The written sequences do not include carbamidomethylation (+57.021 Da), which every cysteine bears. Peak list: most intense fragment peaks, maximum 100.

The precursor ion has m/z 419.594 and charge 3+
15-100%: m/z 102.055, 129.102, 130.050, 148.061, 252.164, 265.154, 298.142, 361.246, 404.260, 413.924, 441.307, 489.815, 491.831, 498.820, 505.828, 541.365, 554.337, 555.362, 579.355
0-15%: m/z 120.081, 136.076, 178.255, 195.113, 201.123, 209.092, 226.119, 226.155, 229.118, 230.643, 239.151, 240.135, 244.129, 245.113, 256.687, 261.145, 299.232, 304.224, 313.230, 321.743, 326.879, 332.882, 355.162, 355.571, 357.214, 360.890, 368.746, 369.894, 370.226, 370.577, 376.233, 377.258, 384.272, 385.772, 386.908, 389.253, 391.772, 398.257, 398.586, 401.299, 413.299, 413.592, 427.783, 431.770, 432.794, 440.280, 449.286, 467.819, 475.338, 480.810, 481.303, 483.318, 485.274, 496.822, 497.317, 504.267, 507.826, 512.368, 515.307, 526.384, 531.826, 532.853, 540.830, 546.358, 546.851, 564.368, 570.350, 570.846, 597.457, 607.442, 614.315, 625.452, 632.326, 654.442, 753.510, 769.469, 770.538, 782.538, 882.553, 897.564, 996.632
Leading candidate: VKRKLQKDLE (99%)
PTMs: none
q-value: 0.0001
Source protein: Myosin-9 (MYH9, P35579)
Observed mass: 1255.760 Da
Stretches of unproven order: none
Fragment assignments: 148.061 [y(1)], 498.820 [b(8)^2], 579.355 [y(9)^2], 489.815 [b(8)-18^2], 130.050 [y(1)-18], 555.362 [b(9)^2], 102.055 [imm E], 441.307 [b(7)^2], 413.924 [prec-17^3], 201.123 [DL-28 internal], 570.846 [y(9)-17^2], 753.510 [b(6)], 546.851 [b(9)-17^2], 261.145 [y(2)], 304.224 [b(5)-18^2], 570.350 [y(9)-18^2], 515.307 [y(8)^2], 512.368 [b(4)], 413.592 [prec-18^3], 504.267 [y(4)], 377.258 [b(6)^2], 384.272 [b(3)], 313.230 [b(5)^2], 368.746 [b(6)-17^2], 625.452 [b(5)], 432.794 [b(7)-17^2], 546.358 [b(9)-18^2], 413.299 [KRK internal], 526.384 [KRKL internal], 229.118 [DL internal], 632.326 [y(5)], 244.129 [KD internal], 485.274 [LQKD internal], 614.315 [y(5)-18], 996.632 [b(8)], 357.214 [KDL internal], 597.457 [a(5)], 607.442 [b(5)-18], 256.687 [b(4)^2]

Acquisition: In terms of species, the sample is from Homo sapiens. Sample conditions: material: cell lysate affinity pull-down; extract: anti-HA pull-down. The sample was digested using Glu-C. Run on Orbitrap Fusion Lumos, fragmented with HCD.